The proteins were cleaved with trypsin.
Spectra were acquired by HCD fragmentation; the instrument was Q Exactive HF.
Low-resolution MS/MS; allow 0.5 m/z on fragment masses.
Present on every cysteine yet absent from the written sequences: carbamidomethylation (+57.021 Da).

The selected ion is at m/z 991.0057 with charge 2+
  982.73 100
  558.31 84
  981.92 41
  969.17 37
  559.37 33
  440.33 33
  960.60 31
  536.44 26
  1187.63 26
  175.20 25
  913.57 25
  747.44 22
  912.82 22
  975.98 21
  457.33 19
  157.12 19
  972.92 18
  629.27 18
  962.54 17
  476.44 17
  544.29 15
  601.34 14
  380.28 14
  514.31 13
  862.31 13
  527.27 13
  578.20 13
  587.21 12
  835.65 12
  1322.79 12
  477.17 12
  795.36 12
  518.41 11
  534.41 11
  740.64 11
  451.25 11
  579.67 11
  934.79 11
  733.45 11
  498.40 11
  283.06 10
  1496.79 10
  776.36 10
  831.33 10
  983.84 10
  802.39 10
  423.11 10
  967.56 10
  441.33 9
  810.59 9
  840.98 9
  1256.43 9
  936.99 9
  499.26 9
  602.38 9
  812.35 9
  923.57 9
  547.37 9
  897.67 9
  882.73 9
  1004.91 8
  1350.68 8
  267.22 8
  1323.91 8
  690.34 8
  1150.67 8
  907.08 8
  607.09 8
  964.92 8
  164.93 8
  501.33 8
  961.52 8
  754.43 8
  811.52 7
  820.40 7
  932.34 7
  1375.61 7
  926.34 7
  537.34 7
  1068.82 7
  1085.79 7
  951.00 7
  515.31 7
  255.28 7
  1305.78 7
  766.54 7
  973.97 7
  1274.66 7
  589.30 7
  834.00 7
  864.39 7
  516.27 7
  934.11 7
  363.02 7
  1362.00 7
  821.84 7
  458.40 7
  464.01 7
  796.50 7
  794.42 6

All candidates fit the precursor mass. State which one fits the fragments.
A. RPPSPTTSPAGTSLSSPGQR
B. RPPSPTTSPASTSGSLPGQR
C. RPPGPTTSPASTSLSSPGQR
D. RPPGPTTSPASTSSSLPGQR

C, namely RPPGPTTSPASTSLSSPGQR. How many b and y ions does each candidate match? 11 for A, 6 for B, 15 for C and 13 for D.

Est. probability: 0.99
Peak assignments: 175.20 -> y1 +R | 457.33 -> y4 +PGQ | 544.29 -> y5 +S | 831.33 -> y8 +SLS | 1187.63 -> y12 | 1274.66 -> y13 +S | 1375.61 -> y14 +T | 864.39 -> y18²⁺ | 794.42 -> b8 | 962.54 -> b10 +PA | 1150.67 -> b12 +ST | 1350.68 -> b14 +SL | 157.12 -> y1-H2O | 440.33 -> y4-NH3 | 527.27 -> y5-NH3 | 501.33 -> y10-H2O²⁺ | 589.30 -> b6-NH3 | 690.34 -> b7-NH3 | 776.36 -> b8-H2O | 380.28 -> a4 | 766.54 -> a8 | 1496.79 -> a16 | 981.92 -> parent-H2O²⁺ | 441.33 -> y4-NH3 isotope | 458.40 -> y4 isotope